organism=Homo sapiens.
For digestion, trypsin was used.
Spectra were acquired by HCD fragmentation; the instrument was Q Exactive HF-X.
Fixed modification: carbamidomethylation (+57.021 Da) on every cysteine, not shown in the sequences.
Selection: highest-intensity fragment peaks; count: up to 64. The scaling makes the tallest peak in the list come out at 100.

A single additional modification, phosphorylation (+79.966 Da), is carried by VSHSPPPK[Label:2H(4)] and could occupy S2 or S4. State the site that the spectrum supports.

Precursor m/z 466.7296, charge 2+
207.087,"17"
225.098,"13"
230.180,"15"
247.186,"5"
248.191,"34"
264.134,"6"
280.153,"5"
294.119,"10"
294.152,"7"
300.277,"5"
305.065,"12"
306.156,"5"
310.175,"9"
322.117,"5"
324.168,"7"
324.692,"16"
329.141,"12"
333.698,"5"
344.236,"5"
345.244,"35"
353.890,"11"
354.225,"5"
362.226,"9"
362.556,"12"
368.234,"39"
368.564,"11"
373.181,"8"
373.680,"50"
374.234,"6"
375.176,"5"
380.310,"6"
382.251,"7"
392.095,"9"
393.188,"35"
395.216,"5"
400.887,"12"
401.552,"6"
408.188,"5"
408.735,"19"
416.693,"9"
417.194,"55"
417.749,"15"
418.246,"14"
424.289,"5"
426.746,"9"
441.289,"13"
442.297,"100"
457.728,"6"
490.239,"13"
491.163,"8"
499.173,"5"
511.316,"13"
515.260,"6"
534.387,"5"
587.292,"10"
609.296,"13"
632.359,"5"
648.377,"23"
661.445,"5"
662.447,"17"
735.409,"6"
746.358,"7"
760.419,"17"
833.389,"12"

The site is S4, and the peptide is written VSHS[Phospho]PPPK[Label:2H(4)]. The ions y(6)²⁺ at 373.680, y(5) at 609.296 and y(6) at 746.358 fit S4 and not S2.

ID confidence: 0.99
Peak annotations:
207.09: int. SH-H2O
225.10: int. SH
230.18: y(2)-H2O
248.19: y(2)
294.15: b(6)-H3PO4²⁺
305.07: int. HS[Phospho]
306.16: b(3)-H2O
324.17: b(3)
324.69: y(6)-H3PO4²⁺
345.24: y(3)
373.68: y(6)²⁺
392.10: int. SHS[Phospho]
393.19: b(4)-H3PO4
408.19: y(7)-H2O²⁺
417.19: y(7)²⁺
424.29: y(4)-H2O
442.30: y(4)
457.73: parent-H2O²⁺
490.24: b(5)-H3PO4
491.16: b(4)
499.17: int. HS[Phospho]PP
511.32: y(5)-H3PO4
587.29: b(6)-H3PO4
609.30: y(5)
648.38: y(6)-H3PO4
735.41: y(7)-H3PO4
746.36: y(6)
833.39: y(7)